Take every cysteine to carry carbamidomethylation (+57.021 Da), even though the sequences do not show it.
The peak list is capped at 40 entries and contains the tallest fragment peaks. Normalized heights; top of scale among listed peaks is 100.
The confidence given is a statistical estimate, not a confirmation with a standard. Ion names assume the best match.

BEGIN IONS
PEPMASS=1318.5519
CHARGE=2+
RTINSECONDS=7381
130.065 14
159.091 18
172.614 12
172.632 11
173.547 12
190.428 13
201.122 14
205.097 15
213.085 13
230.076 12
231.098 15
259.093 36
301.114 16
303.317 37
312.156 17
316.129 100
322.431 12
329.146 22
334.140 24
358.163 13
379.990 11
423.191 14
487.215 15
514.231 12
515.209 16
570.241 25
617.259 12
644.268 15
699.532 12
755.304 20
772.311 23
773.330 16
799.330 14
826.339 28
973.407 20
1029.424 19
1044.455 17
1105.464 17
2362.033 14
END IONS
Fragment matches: y1 = 205.097, y2 = 334.140, y9 = 1105.464, b2 = 259.093, b3 = 358.163, b7 = 773.330, b9 = 973.407, b10 = 1044.455, y2-H2O = 316.129, y5-H2O = 644.268, b5-H2O = 570.241, a2 = 231.098, int(VT) = 201.122, int(DN) = 230.076, int(NAD) = 301.114, int(QAE) = 329.146, Imm-W = 159.091
Sequence: EEVTEGQAEATEWAEENADNVEW (0.90)
Modified residues: none | Molecular formula: C111H158N28O47 | Error: +2.2 ppm | Share of listed intensity explained: 53% | Bond coverage: 8 of 22 | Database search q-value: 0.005 | Precursor neutral mass: 2635.089 Da

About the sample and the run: The peptides result from digestion with trypsin. Peptides were fragmented with HCD.